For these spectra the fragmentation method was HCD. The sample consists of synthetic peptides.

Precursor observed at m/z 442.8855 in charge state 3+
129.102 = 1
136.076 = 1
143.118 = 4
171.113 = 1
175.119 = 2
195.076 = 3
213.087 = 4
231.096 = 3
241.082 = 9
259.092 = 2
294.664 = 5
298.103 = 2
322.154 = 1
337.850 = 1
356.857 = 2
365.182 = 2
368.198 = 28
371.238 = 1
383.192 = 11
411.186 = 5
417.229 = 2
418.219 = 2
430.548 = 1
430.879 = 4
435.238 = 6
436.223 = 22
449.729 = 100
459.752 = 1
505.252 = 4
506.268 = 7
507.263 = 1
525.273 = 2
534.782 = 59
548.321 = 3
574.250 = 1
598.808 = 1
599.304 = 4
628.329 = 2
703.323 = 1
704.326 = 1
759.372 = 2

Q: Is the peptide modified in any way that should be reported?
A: No, none.

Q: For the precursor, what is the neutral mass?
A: 1325.635 Da, which is the difference m/z − 1.00728 multiplied by 3.

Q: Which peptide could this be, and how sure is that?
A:
1. EEGLYFAARDR	secure, 99%

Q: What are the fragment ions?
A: 449.73 (y(7)++), 534.78 (y(9)++), 368.20 (y(6)++), 241.08 (b(2)-H2O), 506.27 (y(8)++), 294.66 (y(5)++), 411.19 (b(4)-H2O), 599.30 (y(10)++), 143.12 (internal GL-CO), 231.10 (a(2)), 175.12 (y(1)), 356.86 (y(9)+++), 259.09 (b(2)), 298.10 (b(3)-H2O), 136.08 (immonium Y), 574.25 (b(5)-H2O), 171.11 (internal GL), 337.85 (y(8)+++)